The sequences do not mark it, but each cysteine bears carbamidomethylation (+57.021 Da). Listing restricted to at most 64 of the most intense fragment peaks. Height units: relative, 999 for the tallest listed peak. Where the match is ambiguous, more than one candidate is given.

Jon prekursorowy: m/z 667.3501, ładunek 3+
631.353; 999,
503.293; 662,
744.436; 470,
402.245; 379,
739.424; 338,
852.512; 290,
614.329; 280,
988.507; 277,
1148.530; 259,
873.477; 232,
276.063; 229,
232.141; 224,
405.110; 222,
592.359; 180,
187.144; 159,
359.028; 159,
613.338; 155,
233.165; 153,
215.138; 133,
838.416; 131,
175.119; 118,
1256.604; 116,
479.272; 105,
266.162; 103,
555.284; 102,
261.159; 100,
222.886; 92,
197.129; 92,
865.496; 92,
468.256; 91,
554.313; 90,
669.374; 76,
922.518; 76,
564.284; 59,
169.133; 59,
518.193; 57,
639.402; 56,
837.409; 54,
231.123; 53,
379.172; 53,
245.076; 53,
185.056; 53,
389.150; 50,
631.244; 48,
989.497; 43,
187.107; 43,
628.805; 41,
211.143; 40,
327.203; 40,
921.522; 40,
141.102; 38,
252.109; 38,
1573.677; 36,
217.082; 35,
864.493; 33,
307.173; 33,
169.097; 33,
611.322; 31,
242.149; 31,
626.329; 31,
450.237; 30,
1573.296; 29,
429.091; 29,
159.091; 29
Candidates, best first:
#1 KHNVLFICDEIQTGIGR | 0.99
Mods: only the fixed ones
Cleavages seen: 13 of 16
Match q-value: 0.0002
Organism: Verticillium dahliae
Precursor neutral mass: 1999.028 Da
Order taken from the database: K1-H2, N3-V4, G14-I15
Ion assignments:
| m/z | ion |
|---|---|
| 175.119 | y1 |
| 217.082 | DE-CO internal |
| 232.141 | y2 |
| 233.165 | LF-CO internal |
| 242.149 | IQ internal |
| 245.076 | DE internal |
| 252.109 | HN internal |
| 261.159 | LF internal |
| 266.162 | b2 |
| 276.063 | CD internal |
| 307.173 | y6-H2O^2 |
| 327.203 | NVL internal |
| 389.150 | ICD internal |
| 402.245 | y4 |
| 405.110 | CDE internal |
| 479.272 | b4 |
| 503.293 | y5 |
| 518.193 | ICDE internal |
| 555.284 | b9-H2O^2 |
| 564.284 | b9^2 |
| 592.359 | b5 |
| 613.338 | y6-H2O |
| 614.329 | y6-NH3 |
| 628.805 | b10^2 |
| 631.353 | y6 |
| 739.424 | b6 |
| 744.436 | y7 |
| 852.512 | b7 |
| 873.477 | y8 |
| 988.507 | y9 |
| 1148.530 | y10 |
| 1256.604 | b10 |

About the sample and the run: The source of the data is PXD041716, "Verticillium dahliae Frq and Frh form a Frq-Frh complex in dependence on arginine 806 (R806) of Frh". The sample was taken from Verticillium dahliae JR2. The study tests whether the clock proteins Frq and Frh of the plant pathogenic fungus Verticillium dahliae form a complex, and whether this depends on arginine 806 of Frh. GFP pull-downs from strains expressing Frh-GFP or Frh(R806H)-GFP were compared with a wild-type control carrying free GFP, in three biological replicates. Sample conditions: strain: JR2; material: mycelium; medium: simulated xylem medium; time: 2 days; extract: GFP pull-down eluate. Proteins were proteolysed with trypsin. The instrument was Q Exactive HF. Fragments with a clear isotope pattern were recalculated as singly charged ions.